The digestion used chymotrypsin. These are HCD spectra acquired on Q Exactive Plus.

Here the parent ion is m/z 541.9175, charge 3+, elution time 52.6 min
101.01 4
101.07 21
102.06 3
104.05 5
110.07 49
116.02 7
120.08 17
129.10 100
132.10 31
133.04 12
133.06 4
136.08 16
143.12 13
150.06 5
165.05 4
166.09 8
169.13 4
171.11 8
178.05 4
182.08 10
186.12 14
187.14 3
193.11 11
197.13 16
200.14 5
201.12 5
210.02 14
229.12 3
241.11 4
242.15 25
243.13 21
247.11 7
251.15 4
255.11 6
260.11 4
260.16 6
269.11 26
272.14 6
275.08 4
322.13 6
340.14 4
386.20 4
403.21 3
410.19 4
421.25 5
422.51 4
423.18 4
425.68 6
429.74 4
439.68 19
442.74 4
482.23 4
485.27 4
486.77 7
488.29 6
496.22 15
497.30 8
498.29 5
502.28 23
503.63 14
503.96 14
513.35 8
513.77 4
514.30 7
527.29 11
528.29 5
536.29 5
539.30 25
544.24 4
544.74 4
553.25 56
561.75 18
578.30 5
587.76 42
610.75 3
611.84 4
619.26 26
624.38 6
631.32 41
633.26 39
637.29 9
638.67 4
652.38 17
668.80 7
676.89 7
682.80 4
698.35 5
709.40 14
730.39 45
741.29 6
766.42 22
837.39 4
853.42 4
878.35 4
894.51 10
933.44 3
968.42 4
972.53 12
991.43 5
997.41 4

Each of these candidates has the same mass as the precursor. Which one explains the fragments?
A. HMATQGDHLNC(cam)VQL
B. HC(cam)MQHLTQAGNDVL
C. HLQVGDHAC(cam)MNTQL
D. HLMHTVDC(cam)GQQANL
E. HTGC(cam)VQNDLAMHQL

Candidate A: HMATQGDHLNC(cam)VQL. Matching the b and y ions to the spectrum gives 12 for A, 1 for B, 4 for C, 2 for D and 3 for E.

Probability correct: 99%
Fragment matches: imm. Q (101.07); imm. M (104.05); imm. H (110.07); y1 (132.10); imm. C(cam) (133.04); a2 (241.11); y2-H2O (242.15); y2-NH3 (243.13); y2 (260.16); b2 (269.11); b3-H2O (322.13); b3 (340.14); b4-H2O (423.18); b8++ (439.68); b9++ (496.22); b10-H2O++ (544.24); b10-H2O++ 13C (544.74); b10++ (553.25); b11++ (633.26); b12++ (682.80); b7 (741.29); b8 (878.35); b9 (991.43)